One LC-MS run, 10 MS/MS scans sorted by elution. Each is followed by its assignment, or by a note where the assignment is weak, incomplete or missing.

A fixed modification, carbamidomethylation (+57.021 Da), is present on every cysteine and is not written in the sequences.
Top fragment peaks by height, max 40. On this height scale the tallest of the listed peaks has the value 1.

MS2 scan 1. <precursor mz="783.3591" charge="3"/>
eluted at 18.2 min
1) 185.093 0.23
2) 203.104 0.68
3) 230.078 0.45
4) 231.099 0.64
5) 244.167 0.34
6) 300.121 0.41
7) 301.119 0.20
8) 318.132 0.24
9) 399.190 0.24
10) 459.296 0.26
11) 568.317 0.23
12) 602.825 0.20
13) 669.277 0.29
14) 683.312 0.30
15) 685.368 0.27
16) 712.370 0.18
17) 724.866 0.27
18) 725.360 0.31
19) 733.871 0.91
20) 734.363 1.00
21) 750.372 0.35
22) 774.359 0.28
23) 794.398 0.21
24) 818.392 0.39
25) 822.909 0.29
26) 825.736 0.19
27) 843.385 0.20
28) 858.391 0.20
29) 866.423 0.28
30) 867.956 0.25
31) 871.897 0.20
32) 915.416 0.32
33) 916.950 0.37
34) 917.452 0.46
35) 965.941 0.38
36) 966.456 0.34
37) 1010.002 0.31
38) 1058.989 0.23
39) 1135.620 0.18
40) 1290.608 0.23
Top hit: TESVTSGPLSPEGS(ph)PSKS(ph)PSKK via the M+1 peak [low]; TESVTSGPLSPEGSPS(ph)KS(ph)PSKK via the M+1 peak [very low]; TESVTSGPLSPEGS(ph)PS(ph)KSPSKK via the M+1 peak [very low]; TESVTSGPLS(ph)PEGSPSKS(ph)PSKK via the M+1 peak [very low]
Fragment matches, taking the likeliest candidate: int(SP) at 185.093, a2 at 203.104, b2 at 231.099, b3-H2O at 300.121, b3 at 318.132, b4-H2O at 399.190, y4 at 459.296, precursor-H3PO4 3+ at 750.372, y15-H3PO4 2+ at 794.398, y16-H3PO4 2+ at 822.909, y15 2+ at 843.385, y17-H3PO4 2+ at 866.423, y16 2+ at 871.897, y17 2+ at 915.416, y18-H3PO4 2+ at 916.950, y18-H3PO4 2+ isotope at 917.452, y18 2+ at 965.941, y20-H3PO4 2+ at 1010.002, y20 2+ at 1058.989, y12-H3PO4 at 1290.608

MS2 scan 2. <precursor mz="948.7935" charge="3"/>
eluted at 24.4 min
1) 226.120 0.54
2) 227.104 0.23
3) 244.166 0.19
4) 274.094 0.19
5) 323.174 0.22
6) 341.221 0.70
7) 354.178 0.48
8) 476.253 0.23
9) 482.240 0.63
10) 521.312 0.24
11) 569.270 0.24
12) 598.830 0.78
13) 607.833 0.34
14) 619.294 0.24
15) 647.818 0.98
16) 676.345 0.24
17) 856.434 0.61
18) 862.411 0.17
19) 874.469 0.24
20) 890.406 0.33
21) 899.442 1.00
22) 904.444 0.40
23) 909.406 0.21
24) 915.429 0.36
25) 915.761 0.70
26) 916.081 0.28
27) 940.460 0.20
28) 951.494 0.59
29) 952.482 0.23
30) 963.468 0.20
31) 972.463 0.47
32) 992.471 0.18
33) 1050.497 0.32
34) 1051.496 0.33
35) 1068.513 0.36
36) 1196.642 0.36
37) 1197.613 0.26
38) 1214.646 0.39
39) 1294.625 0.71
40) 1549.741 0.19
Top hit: GSGVAQSPQQQPQQQPPQPQQPT(ph)PPK via the M+1 peak [fairly high]
Fragment matches: int(PQ) at 226.120, y2 at 244.166, int(QPP) at 323.174, y3 at 341.221, b5-H2O at 354.178, b6-H2O at 482.240, y5-H3PO4 at 521.312, b7-H2O at 569.270, y11-H3PO4 2+ at 598.830, y5 at 619.294, y11 2+ at 647.818, int(PQQQPP) at 676.345, b10 at 940.460, y8 at 972.463, b11-H2O at 1050.497, b11-NH3 at 1051.496, b11 at 1068.513, y11-H3PO4 at 1196.642, y11 at 1294.625, b15 at 1549.741

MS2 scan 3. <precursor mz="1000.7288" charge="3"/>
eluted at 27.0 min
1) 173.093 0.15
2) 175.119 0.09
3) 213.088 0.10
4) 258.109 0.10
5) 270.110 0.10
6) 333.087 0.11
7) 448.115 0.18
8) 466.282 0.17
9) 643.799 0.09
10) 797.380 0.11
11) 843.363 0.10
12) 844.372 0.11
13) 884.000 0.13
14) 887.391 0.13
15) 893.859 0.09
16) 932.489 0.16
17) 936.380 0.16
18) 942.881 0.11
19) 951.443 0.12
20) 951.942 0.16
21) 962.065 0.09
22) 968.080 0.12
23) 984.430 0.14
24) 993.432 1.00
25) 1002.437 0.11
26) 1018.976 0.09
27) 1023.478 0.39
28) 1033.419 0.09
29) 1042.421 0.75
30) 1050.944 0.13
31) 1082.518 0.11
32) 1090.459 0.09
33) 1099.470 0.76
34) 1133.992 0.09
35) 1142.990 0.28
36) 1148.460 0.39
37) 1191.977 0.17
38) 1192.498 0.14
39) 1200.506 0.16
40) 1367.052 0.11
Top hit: GLN(deam)GCDSPDPDADDSVGHS(ph)PESEDKYR [medium]; GLNGCDSPDPDADDSVGHS(ph)PESEDKYR via the M+1 peak [very low]
Fragment matches, taking the likeliest candidate: y1 at 175.119, int(PD) at 213.088, int(N(deam)GC) at 333.087, int(N(deam)GCD) at 448.115, y3 at 466.282, y11-H3PO4 2+ at 643.799, y6 at 797.380, y16-H3PO4 2+ at 887.391, y16 2+ at 936.380, y18-H3PO4 2+ at 993.432, y8 at 1023.478, y18-H2O 2+ at 1033.419, y18 2+ at 1042.421, y19-H3PO4 2+ at 1050.944, y20-H3PO4 2+ at 1099.470, y21-H3PO4 2+ at 1142.990, y20 2+ at 1148.460, y21 2+ at 1191.977, y22-H3PO4 2+ at 1200.506

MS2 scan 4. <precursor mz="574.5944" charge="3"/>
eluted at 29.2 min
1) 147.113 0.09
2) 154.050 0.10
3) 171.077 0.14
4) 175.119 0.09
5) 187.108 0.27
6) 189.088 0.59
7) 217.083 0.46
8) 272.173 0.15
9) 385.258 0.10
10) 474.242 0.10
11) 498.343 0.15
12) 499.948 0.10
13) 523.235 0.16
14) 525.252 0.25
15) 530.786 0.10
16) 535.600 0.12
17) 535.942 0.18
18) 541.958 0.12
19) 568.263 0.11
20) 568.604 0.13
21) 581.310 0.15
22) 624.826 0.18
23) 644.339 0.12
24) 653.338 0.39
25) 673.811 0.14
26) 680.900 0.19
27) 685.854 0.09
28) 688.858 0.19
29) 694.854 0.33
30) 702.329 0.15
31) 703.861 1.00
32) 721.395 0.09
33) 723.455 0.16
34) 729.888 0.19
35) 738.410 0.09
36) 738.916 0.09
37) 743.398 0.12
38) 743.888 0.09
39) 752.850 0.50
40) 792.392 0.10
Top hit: SETGSTIS(ph)MSSLERR via the M+1 peak [low]; SETGSTISMS(ph)SLERR via the M+1 peak [very low]; SETGSTISMSS(ph)LERR via the M+1 peak [very low]
Fragment matches, taking the likeliest candidate: y1 at 175.119, a2 at 189.088, b2 at 217.083, y8-H3PO4 2+ at 474.242, y8 2+ at 523.235, y9-H3PO4 2+ at 530.786, precursor-H2O 3+ at 568.263, y10-H3PO4 2+ at 581.310, y11-H3PO4 2+ at 624.826, y12-H3PO4 2+ at 653.338, y11 2+ at 673.811, y12 2+ at 702.329, y13-H3PO4 2+ at 703.861, y13 2+ at 752.850

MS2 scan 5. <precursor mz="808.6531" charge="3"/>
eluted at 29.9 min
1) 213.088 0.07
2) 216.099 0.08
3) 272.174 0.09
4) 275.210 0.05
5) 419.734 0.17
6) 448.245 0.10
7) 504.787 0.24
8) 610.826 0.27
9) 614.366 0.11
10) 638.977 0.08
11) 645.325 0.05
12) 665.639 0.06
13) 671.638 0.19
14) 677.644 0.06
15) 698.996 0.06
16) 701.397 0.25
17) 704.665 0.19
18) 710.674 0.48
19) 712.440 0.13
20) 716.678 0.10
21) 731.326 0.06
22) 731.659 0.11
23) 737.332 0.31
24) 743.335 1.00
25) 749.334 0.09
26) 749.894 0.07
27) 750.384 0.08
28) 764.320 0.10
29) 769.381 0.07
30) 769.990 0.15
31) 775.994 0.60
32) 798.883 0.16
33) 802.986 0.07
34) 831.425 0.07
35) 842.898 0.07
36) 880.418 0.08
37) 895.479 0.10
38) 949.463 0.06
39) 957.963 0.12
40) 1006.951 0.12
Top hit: TNS(ph)S(ph)DSERS(ph)PDLGHSTQIPR [medium]; TNS(ph)S(ph)DS(ph)ERSPDLGHSTQIPR [very low]; T(ph)NSS(ph)DSERS(ph)PDLGHSTQIPR [very low]; T(ph)NS(ph)SDSERS(ph)PDLGHSTQIPR [very low]
Fragment matches, taking the likeliest candidate: b2 at 216.099, y2 at 272.174, y7 2+ at 419.734, y8 2+ at 448.245, y9 2+ at 504.787, y11 2+ at 610.826, y5 at 614.366, y6 at 701.397, precursor-H3PO4 3+ at 775.994, y15-H3PO4 2+ at 831.425, y15 2+ at 880.418, y8 at 895.479

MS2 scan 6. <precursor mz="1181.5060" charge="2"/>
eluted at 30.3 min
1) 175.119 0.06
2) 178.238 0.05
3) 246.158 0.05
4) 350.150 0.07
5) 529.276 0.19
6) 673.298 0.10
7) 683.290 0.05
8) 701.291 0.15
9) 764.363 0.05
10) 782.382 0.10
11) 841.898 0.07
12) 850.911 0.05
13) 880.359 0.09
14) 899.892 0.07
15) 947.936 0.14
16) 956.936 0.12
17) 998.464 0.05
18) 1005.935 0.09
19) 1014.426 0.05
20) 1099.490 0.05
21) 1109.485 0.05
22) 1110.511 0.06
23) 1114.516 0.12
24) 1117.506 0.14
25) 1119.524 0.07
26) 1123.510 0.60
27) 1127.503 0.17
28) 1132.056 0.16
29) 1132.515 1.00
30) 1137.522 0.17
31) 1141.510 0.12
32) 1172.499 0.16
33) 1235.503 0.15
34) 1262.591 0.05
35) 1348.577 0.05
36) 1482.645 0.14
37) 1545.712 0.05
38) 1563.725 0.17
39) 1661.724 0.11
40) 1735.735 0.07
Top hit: SYTPDHPSELPEEPSS(ph)PQER [medium]; SYTPDHPSELPEEPS(ph)SPQER [very low]
Fragment matches, taking the likeliest candidate: y1 at 175.119, int(PDH) at 350.150, y4 at 529.276, a6 at 673.298, b6-H2O at 683.290, b6 at 701.291, y7-H3PO4 at 782.382, y15-H3PO4 2+ at 850.911, y7 at 880.359, y15 2+ at 899.892, y17-H3PO4 2+ at 956.936, y17 2+ at 1005.935, b9 at 1014.426, b10-H2O at 1109.485, b10 at 1127.503, precursor-H3PO4 2+ at 1132.515, y10-H3PO4 at 1137.522, precursor-H2O 2+ at 1172.499, y10 at 1235.503, y11 at 1348.577, b13 at 1482.645, y14-H3PO4 at 1563.725, y14 at 1661.724, b16-H3PO4 at 1735.735

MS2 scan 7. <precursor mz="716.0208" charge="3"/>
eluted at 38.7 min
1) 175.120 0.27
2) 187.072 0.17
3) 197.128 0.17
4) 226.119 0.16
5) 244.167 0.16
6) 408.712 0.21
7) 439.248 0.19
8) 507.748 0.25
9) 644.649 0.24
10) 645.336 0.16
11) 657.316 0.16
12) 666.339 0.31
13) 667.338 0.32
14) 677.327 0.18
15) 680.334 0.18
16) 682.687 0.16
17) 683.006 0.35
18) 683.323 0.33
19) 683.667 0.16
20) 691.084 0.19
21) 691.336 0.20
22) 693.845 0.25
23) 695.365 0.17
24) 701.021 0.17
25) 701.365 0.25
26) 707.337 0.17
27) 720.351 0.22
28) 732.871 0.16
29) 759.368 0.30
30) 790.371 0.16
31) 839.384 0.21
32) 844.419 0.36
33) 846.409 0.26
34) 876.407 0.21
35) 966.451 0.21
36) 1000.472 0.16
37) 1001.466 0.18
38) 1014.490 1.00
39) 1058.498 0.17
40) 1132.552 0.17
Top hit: RAQT(ph)PPISSLPASPSDEVGR via the M+1 peak [medium]; RAQTPPIS(ph)SLPASPSDEVGR via the M+1 peak [very low]
Fragment matches, taking the likeliest candidate: y1 at 175.120, b4-H3PO4 at 439.248, y10 2+ at 507.748, b13 2+ at 693.845, y7 at 759.368, b7 at 844.419, y8 at 846.409, b9-H2O at 1000.472, b9-NH3 at 1001.466, y10 at 1014.490

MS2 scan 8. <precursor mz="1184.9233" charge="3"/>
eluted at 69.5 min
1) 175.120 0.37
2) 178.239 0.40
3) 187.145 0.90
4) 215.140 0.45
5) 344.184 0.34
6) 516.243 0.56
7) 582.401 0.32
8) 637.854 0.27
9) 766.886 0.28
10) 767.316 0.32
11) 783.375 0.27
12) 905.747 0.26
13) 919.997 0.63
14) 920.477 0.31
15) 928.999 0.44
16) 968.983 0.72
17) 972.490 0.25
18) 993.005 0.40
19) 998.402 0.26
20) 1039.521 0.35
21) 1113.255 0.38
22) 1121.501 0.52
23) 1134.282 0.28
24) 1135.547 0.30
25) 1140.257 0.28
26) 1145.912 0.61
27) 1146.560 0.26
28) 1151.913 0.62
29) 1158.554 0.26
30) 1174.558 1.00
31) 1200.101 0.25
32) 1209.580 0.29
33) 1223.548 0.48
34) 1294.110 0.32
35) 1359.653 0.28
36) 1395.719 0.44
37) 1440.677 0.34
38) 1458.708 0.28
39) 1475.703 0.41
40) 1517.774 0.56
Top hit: RLNNLSPASHLASSS(ph)PPPGLPSGLPSGLPSGS(ph)PSR via the M+1 peak [very low]; RLNNLSPASHLASSS(ph)PPPGLPSGLPSGLPSGSPS(ph)R via the M+1 peak [very low]; RLNNLSPASHLASSS(ph)PPPGLPSGLPSGLPS(ph)GSPSR via the M+1 peak [very low]; RLNNLSPASHLAS(ph)SSPPPGLPSGLPSGLPSGS(ph)PSR via the M+1 peak [very low]
Fragment matches, taking the likeliest candidate: y1 at 175.120, b12 2+ at 637.854, y7 at 767.316, y20-H3PO4 2+ at 919.997, y20 2+ at 968.983, y11 at 1121.501, precursor-H3PO4 3+ at 1151.913, y15 at 1475.703, b15-H3PO4 at 1517.774

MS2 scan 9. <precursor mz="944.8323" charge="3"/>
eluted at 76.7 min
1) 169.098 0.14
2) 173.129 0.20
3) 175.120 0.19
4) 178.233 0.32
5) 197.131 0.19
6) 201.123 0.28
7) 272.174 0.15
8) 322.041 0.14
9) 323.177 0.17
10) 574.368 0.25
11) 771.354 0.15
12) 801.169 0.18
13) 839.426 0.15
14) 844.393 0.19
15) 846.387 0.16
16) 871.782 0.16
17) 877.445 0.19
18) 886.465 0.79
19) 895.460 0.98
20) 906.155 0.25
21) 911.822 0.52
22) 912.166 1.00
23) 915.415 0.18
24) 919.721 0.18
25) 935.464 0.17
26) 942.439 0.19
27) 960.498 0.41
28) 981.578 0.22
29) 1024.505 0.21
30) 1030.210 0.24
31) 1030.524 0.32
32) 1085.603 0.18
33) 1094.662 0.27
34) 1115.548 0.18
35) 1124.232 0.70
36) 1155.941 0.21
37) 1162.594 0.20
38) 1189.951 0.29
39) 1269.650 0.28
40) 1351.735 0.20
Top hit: SLTIRPALELQELDS(ph)PDDAIGTIKR via the M+1 peak [fairly high]
Fragment matches: a2 at 173.129, y1 at 175.120, b2 at 201.123, y5 at 574.368, precursor-H3PO4 3+ at 911.822, b9 at 981.578, y10 at 1085.603, b10 at 1094.662, y12-H3PO4 at 1269.650

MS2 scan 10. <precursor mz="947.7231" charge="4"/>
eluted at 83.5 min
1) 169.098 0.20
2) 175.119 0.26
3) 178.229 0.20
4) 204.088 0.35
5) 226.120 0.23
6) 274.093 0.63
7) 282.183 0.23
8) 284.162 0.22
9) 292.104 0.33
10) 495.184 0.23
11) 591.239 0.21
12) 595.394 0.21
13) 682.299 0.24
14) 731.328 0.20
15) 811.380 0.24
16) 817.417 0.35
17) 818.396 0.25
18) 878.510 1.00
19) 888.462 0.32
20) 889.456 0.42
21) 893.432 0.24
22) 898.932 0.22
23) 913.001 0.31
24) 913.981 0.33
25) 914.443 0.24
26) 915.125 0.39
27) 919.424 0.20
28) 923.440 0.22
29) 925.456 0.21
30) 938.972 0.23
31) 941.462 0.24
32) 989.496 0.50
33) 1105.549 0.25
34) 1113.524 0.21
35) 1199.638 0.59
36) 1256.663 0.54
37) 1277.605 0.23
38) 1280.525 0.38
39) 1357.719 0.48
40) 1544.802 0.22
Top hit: TTAGTYSS(ph)PPPASYSTLQAPALSVTGPITANSEQIAR via the M+2 peak [low]; TTAGTYSSPPPASY(ph)STLQAPALSVTGPITANSEQIAR via the M+2 peak [very low]; TTAGTY(ph)SSPPPASYSTLQAPALSVTGPITANSEQIAR via the M+2 peak [very low]; TTAGTYSSPPPASYS(ph)TLQAPALSVTGPITANSEQIAR via the M+2 peak [very low]
Fragment matches, taking the likeliest candidate: y1 at 175.119, int(PAL) at 282.183, b7 at 682.299, y7 at 817.417, y8 at 888.462, y18 2+ at 913.001, y9 at 989.496, b12-H3PO4 at 1113.524, y11 at 1199.638, y12 at 1256.663, b13-H2O at 1280.525, y13 at 1357.719

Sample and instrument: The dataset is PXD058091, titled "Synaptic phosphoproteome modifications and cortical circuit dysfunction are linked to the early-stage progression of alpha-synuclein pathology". The sample derives from Mus musculus. The protease here was trypsin. Run on Orbitrap Fusion Lumos, fragmented with HCD.